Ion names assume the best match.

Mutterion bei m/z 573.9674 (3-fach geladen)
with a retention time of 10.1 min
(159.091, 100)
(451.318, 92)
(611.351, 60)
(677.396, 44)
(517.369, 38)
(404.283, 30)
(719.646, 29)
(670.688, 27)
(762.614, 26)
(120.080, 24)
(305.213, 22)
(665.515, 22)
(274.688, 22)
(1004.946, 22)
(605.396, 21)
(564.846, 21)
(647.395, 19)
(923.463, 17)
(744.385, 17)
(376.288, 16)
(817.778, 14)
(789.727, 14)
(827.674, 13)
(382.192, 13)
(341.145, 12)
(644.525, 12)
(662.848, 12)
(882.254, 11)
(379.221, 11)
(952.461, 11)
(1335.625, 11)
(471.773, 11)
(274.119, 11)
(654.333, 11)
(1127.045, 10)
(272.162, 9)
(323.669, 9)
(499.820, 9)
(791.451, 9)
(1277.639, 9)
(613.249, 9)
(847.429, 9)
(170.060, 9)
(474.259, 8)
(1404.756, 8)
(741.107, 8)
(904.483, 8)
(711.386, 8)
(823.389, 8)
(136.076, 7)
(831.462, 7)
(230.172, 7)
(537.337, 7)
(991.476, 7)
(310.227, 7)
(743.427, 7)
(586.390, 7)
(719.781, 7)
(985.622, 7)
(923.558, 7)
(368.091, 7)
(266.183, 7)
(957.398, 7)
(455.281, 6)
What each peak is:
- y1 +K(+304.21), 451.318
- y2 +C(+57.02), 611.351
- b1 +(+304.21)-V, 404.283
- b2 +L, 517.369
- b3 +C(+57.02), 677.396
- b5 +MD, 923.463
- a1, 376.288
- imm. W, 159.091
- tag ion, 305.213
Sequence: (+304.21)-VLC(+57.02)MDWC(+57.02)K(+304.21)
How sure: 99%
Elemental formula: C63[13C]14H124N14[15N]4O19S3 | Theoretical neutral mass: 1718.8803 Da | Error: +0.0 ppm | Intensity explained: 39% | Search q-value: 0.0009 | From protein: Guanine nucleotide-binding protein subunit beta-5 (GNB5, O14775) | Protein positions: 108-115 | Measured neutral mass: 1718.880 Da | Order not shown by the fragments: M4-D5

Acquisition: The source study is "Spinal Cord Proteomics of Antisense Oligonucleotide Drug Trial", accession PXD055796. This sample is of Homo sapiens origin. Recorded for this sample: run type: fraction series; material: spinal cord tissue; extract: high-pH reversed-phase peptide fraction; fraction: 23. The protease here was trypsin. The instrument was Orbitrap Astral, and the fragmentation method was HCD.